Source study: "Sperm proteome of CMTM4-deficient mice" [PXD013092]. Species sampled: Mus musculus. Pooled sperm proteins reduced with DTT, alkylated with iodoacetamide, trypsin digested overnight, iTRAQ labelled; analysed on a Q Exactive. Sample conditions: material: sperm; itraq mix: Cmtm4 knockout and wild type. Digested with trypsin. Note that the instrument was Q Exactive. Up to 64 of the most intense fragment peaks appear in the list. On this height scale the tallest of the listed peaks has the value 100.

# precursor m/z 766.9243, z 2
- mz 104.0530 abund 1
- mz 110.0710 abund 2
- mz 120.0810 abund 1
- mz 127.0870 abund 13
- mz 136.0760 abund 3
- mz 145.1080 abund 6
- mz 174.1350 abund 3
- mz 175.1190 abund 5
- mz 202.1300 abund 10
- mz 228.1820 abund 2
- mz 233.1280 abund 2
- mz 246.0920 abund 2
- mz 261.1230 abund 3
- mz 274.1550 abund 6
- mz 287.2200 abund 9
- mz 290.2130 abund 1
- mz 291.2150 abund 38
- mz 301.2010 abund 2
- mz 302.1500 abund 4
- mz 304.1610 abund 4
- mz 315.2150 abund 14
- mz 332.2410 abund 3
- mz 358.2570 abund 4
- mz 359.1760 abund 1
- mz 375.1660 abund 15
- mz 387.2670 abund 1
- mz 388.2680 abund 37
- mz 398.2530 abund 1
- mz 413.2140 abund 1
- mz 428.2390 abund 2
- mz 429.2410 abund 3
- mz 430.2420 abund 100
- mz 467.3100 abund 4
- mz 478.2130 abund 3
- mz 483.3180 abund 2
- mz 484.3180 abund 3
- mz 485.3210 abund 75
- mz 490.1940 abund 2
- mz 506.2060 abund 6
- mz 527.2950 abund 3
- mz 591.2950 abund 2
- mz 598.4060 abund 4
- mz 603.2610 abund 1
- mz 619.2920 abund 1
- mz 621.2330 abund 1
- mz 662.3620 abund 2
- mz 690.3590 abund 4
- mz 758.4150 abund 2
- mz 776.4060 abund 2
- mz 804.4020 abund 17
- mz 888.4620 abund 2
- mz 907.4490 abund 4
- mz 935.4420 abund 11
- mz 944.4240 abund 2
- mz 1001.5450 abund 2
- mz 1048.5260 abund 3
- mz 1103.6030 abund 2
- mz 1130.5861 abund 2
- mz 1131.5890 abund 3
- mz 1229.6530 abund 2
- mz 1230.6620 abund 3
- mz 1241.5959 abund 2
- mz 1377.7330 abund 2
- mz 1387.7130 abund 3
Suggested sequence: [iTRAQ4plex]-GLDPYNMLPPK[iTRAQ4plex], probability 99%
Theoretical neutral mass: 1531.8312 Da
Share of listed intensity explained: 81%
Bond coverage: 10 of 10
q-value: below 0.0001
Assigned peaks:
- mz 104.0530 abund 1 <immonium M>
- mz 110.0710 abund 2 <?>
- mz 120.0810 abund 1 <?>
- mz 127.0870 abund 13 <?>
- mz 136.0760 abund 3 <immonium Y>
- mz 145.1080 abund 6 <tag ion>
- mz 174.1350 abund 3 <a_1>
- mz 175.1190 abund 5 <?>
- mz 202.1300 abund 10 <b_1>
- mz 228.1820 abund 2 <?>
- mz 233.1280 abund 2 <PY-CO internal>
- mz 246.0920 abund 2 <NM internal>
- mz 261.1230 abund 3 <PY internal>
- mz 274.1550 abund 6 <?>
- mz 287.2200 abund 9 <a_2>
- mz 290.2130 abund 1 <?>
- mz 291.2150 abund 38 <y_1>
- mz 301.2010 abund 2 <?>
- mz 302.1500 abund 4 <?>
- mz 304.1610 abund 4 <?>
- mz 315.2150 abund 14 <b_2>
- mz 332.2410 abund 3 <?>
- mz 358.2570 abund 4 <?>
- mz 359.1760 abund 1 <NML internal>
- mz 375.1660 abund 15 <PYN internal>
- mz 387.2670 abund 1 <?>
- mz 388.2680 abund 37 <y_2>
- mz 398.2530 abund 1 <?>
- mz 413.2140 abund 1 <?>
- mz 428.2390 abund 2 <?>
- mz 429.2410 abund 3 <?>
- mz 430.2420 abund 100 <b_3>
- mz 467.3100 abund 4 <y_3-H2O>
- mz 478.2130 abund 3 <?>
- mz 483.3180 abund 2 <?>
- mz 484.3180 abund 3 <?>
- mz 485.3210 abund 75 <y_3>
- mz 490.1940 abund 2 <DPYN internal>
- mz 506.2060 abund 6 <PYNM internal>
- mz 527.2950 abund 3 <b_4>
- mz 591.2950 abund 2 <?>
- mz 598.4060 abund 4 <y_4>
- mz 603.2610 abund 1 <?>
- mz 619.2920 abund 1 <PYNML internal>
- mz 621.2330 abund 1 <?>
- mz 662.3620 abund 2 <a_5>
- mz 690.3590 abund 4 <b_5>
- mz 758.4150 abund 2 <prec-NH3^2+>
- mz 776.4060 abund 2 <a_6>
- mz 804.4020 abund 17 <b_6>
- mz 888.4620 abund 2 <?>
- mz 907.4490 abund 4 <a_7>
- mz 935.4420 abund 11 <b_7>
- mz 944.4240 abund 2 <?>
- mz 1001.5450 abund 2 <?>
- mz 1048.5260 abund 3 <b_8>
- mz 1103.6030 abund 2 <y_8>
- mz 1130.5861 abund 2 <?>
- mz 1131.5890 abund 3 <?>
- mz 1229.6530 abund 2 <?>
- mz 1230.6620 abund 3 <?>
- mz 1241.5959 abund 2 <?>
- mz 1377.7330 abund 2 <?>
- mz 1387.7130 abund 3 <?>